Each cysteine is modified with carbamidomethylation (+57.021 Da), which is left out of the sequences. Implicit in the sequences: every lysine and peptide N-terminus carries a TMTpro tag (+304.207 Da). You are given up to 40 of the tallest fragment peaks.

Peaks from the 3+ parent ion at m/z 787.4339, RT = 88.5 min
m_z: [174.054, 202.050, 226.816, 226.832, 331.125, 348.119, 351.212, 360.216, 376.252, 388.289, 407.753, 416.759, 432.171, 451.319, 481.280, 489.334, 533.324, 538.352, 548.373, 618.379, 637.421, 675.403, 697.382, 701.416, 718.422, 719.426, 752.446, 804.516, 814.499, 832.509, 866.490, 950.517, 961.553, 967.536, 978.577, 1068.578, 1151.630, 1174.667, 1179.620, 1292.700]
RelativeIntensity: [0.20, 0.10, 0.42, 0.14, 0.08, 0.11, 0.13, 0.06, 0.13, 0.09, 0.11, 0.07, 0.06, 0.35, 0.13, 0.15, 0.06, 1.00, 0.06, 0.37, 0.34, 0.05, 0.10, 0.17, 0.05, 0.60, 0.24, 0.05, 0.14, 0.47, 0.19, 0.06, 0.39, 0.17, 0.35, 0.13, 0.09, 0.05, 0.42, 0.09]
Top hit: ALETLEW(+31.99)LTTNDVSK (0.90)
Modified residues: dioxidation on W7; Formula: C92[13C]14H172N20[15N]4O35; Bond coverage: 14 of 14
Identified fragments: y2 at 538.352, b4 at 719.426, b5 at 832.509, b7 at 1179.620, b6 at 961.553, b3 at 618.379, y1 at 451.319, y3 at 637.421, y4 at 752.446, y5 at 866.490, y6 at 967.536, b4-H2O at 701.416, b2 at 489.334, b5-H2O at 814.499, y7 at 1068.578, b1 at 376.252, internal-EW(+31.99) at 348.119, a7 at 1151.630, b8 at 1292.700, internal-TND at 331.125, y6-NH3 at 950.517, internal-TTND at 432.171, a5 at 804.516

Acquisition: Enzyme used for proteolysis: trypsin. Note that the instrument was Orbitrap Fusion Lumos.